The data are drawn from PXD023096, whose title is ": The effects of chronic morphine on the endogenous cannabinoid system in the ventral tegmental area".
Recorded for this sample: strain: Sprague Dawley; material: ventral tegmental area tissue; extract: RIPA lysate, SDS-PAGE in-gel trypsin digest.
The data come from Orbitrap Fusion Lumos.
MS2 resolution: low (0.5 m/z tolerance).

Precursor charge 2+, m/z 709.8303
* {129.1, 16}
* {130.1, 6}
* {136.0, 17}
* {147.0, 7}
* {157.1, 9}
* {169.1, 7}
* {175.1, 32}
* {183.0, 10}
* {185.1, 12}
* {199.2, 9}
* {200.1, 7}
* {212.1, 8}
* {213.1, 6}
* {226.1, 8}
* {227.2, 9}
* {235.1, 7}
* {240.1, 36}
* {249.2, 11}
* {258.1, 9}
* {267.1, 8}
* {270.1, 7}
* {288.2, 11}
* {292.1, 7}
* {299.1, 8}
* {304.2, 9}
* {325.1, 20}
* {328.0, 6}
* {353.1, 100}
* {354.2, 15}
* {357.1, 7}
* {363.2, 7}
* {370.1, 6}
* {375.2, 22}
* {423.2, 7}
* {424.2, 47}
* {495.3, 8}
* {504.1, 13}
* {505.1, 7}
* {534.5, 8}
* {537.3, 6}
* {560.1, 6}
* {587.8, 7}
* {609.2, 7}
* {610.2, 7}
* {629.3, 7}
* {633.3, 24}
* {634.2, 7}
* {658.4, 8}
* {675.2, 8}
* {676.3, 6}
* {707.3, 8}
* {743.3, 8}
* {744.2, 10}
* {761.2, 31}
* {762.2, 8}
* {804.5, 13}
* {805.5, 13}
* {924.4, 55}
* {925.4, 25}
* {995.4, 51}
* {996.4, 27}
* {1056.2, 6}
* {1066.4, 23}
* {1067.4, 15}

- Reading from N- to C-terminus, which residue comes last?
  Arginine (R)

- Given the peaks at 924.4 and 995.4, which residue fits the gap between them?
  With a residue mass of 71.0, alanine (A) matches the gap of 71.0.

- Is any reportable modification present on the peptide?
  Yes (ammonia loss on the N-terminus).

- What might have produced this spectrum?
  [Ammonia-loss]-QQLAAYQEEAER [99%]

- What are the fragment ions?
  Y immonium (136.0), y1-H2O (157.1), y1 (175.1), a2 (212.1), b2 (240.1), y2 (304.2), a3 (325.1), b3 (353.1), b3 isotope (354.2), y3-H2O (357.1), y3 (375.2), b4 (424.2), b5 (495.3), y4 (504.1), y5 (633.3), y5 isotope (634.2), b6 (658.4), y6-H2O (743.3), y6-NH3 (744.2), y6 (761.2), y6 isotope (762.2), y7 (924.4), y7 isotope (925.4), y8 (995.4), y8 isotope (996.4), y9 (1066.4), y9 isotope (1067.4)

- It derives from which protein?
  Homer protein homolog 1 (Homer1, Q9Z214), residues 225 to 236.

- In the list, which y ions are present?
  y1, y2, y3, y4, y5, y6, y7, y8 and y9.

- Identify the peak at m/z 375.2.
  The ion observed at m/z 375.2 is y3. It represents the last 3 residues (AER), charge 1+.

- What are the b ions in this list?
  b2, b3, b4, b5 and b6.